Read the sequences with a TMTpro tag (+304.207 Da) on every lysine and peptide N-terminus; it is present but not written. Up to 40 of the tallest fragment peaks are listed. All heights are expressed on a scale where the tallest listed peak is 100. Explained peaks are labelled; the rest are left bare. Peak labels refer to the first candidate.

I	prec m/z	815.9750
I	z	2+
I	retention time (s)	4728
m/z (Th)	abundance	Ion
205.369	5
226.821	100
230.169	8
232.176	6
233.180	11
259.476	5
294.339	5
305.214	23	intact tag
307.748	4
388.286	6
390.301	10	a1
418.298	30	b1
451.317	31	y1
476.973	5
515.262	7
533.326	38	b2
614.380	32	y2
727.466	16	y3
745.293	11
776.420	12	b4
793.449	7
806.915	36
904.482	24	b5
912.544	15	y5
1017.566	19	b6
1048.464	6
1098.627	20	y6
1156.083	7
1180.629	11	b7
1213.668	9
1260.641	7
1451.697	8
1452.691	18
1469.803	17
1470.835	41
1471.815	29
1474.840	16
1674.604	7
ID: LDWGQIYK (near certain)
Modifications: only the fixed ones
Chemical formula: C65[13C]14H121N13[15N]4O19
Mass error: -1.3 ppm
Bond coverage: 7 of 7
Measured neutral mass: 1629.935 Da

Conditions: Enzyme used for proteolysis: trypsin. Spectra from Orbitrap Fusion Lumos.